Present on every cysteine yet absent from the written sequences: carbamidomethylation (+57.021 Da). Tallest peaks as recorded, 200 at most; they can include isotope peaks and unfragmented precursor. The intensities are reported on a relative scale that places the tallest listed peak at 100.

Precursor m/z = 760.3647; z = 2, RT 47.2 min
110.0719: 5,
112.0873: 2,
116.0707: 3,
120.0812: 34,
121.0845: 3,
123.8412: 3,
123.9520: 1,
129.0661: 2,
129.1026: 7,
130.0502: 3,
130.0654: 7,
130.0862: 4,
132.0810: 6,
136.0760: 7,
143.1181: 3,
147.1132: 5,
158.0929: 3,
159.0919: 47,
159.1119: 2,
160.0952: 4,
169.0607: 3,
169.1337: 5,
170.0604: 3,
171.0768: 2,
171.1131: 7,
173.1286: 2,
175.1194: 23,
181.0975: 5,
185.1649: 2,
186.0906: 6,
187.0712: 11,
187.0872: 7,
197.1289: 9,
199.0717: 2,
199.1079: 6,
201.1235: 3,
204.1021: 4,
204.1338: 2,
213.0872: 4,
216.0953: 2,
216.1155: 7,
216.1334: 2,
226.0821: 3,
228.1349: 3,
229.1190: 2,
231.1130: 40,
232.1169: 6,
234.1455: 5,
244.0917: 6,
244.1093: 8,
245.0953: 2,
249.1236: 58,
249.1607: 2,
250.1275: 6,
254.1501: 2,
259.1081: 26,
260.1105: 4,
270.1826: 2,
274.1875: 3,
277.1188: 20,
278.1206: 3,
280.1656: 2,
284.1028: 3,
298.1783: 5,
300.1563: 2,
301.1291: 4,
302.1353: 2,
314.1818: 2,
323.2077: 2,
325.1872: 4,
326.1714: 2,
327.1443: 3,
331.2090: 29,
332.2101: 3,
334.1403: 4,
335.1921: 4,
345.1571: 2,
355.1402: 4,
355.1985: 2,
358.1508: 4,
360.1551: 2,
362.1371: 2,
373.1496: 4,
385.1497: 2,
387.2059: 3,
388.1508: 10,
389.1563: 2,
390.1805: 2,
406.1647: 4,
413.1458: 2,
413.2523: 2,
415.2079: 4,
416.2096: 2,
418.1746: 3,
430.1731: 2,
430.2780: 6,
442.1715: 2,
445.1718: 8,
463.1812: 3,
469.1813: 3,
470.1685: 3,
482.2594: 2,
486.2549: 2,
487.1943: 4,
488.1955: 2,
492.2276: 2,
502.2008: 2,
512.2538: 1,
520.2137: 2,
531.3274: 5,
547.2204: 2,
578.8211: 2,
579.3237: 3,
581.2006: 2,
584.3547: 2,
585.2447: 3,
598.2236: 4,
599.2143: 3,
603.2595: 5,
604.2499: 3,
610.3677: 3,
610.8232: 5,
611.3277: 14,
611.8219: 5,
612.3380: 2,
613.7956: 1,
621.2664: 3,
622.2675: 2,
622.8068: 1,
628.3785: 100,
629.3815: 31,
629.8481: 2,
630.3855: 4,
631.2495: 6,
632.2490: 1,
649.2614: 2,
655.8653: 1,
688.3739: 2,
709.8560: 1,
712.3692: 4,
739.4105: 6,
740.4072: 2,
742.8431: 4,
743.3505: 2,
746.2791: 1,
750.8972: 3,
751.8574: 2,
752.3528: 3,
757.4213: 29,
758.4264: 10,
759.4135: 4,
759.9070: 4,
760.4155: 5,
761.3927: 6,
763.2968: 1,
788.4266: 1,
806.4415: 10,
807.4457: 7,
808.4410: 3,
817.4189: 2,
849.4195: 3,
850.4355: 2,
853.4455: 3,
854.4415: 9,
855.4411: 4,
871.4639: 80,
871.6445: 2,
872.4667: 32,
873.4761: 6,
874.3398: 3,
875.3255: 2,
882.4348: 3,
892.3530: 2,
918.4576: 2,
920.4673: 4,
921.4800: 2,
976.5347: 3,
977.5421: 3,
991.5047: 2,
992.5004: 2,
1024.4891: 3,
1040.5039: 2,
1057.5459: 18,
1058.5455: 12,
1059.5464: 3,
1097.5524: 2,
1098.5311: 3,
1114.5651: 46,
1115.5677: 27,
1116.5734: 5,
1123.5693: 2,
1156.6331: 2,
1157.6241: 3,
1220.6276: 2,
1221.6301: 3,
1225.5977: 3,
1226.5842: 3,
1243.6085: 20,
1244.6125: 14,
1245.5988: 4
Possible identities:
- EFEGWNEPTVGVR - confident, 99%
Monoisotopic mass: 1518.7103 Da | Precursor mass error: +3.0 ppm | Share of listed intensity explained: 69% | Bonds covered: 11 of 12 | Residues whose order the peaks leave open: E1-F2
Peak labels: 175.12 is y1 | 274.19 is y2 | 331.21 is y3 | 430.28 is y4 | 531.33 is y5 | 628.38 is y6 | 757.42 is y7 | 871.46 is y8 | 1057.55 is y9 | 1114.57 is y10 | 1243.61 is y11 | 277.12 is b2 | 406.16 is b3 | 463.18 is b4 | 649.26 is b5 | 892.35 is b7 | 158.09 is y1-NH3 | 314.18 is y3-NH3 | 413.25 is y4-NH3 | 610.37 is y6-H2O | 739.41 is y7-H2O | 854.44 is y8-NH3 | 1225.60 is y11-H2O | 1226.58 is y11-NH3 | 613.80 is y11-NH3++ | 259.11 is b2-H2O | 388.15 is b3-H2O | 445.17 is b4-H2O | 631.25 is b5-H2O | 746.28 is b6-NH3 | 874.34 is b7-H2O | 875.33 is b7-NH3 | 249.12 is a2 | 621.27 is a5 | 751.86 is precursor-NH3++ | 169.06 is EG-H2O internal | 171.11 is PT-CO internal | 173.13 is TV-CO internal | 181.10 is PT-H2O internal | 187.07 is EG internal | 199.11 is PT internal | 201.12 is TV internal | 216.12 is GW-CO internal | 226.08 is NE-H2O internal | 244.09 is NE internal | 244.11 is GW internal | 301.13 is WN internal | 334.14 is FEG internal | 355.14 is EGW-H2O internal | 355.20 is PTVG internal | 358.15 is GWN internal | 373.15 is EGW internal | 430.17 is WNE internal | 487.19 is EGWN internal | 112.09 is immonium R-NH3 | 120.08 is immonium F | 159.09 is immonium W | 121.08 is immonium F M+1 | 160.10 is immonium W M+1 | 245.10 is NE internal M+1 | 250.13 is a2 M+1 | 260.11 is b2-H2O M+1 | 278.12 is b2 M+1 | 302.14 is WN internal M+1 | 332.21 is y3 M+1 | 389.16 is b3-H2O M+1 | 488.20 is EGWN internal M+1 | 622.27 is a5 M+1 | 629.38 is y6 M+1 | 630.39 is y6 M+2 | 632.25 is b5-H2O M+1 | 740.41 is y7-H2O M+1 | 752.35 is precursor-NH3++ M+1 | 758.43 is y7 M+1 | 855.44 is y8-NH3 M+1 | 872.47 is y8 M+1 | 873.48 is y8 M+2 | 1058.55 is y9 M+1 | 1059.55 is y9 M+2 | 1115.57 is y10 M+1 | 1116.57 is y10 M+2 | 1244.61 is y11 M+1
Probably mixed in: VPTPM[Oxidation]GLPVQFTSK, charge 2, m/z 759.41; its peaks: 147.11 is y1 | 197.13 is b2 | 234.15 is y2 | 298.18 is b3 | 335.19 is y3 | 482.26 is y4 | 712.37 is b7 | 806.44 is y7

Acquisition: The digesting enzyme was trypsin. The method of fragmentation was HCD.